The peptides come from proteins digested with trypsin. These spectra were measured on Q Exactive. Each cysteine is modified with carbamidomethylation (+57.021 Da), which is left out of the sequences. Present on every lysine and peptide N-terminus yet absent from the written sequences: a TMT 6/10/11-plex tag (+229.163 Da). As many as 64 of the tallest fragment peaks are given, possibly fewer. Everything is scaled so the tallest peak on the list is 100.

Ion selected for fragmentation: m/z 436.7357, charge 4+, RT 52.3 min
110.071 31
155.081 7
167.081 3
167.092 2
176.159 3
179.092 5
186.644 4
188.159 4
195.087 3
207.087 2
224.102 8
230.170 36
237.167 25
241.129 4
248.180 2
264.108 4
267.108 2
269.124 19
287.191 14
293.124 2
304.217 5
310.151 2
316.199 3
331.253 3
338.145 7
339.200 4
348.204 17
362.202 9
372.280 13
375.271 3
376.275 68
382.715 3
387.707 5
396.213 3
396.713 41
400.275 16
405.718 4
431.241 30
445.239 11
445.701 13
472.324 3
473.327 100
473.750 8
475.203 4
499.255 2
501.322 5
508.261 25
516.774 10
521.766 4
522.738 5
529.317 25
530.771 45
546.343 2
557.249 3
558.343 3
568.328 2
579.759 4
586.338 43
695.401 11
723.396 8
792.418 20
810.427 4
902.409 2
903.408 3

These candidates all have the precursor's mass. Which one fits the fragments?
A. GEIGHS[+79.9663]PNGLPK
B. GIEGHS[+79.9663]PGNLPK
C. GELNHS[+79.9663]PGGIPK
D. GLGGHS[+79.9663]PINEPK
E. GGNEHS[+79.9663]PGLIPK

GIEGHS[+79.9663]PGNLPK, candidate B.

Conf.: 0.99
Fragment annotation: 376.28 y1; 473.33 y2; 237.17 y2(2+); 287.19 b1; 400.28 b2; 529.32 b3; 586.34 b4; 723.40 b5; 362.20 b5(2+); 445.70 b6(2+); 522.74 b8(2+); 579.76 b9(2+); 568.33 b4-H2O; 792.42 b6-H3PO4; 396.71 b6-H3PO4(2+); 445.24 b7-H3PO4(2+); 473.75 b8-H3PO4(2+); 530.77 b9-H3PO4(2+); 372.28 a2; 501.32 a3; 558.34 a4; 695.40 a5; 155.08 int. PG; 167.09 int. GH-CO; 195.09 int. GH; 269.12 int. PGN; 110.07 immonium H; 230.17 whole tag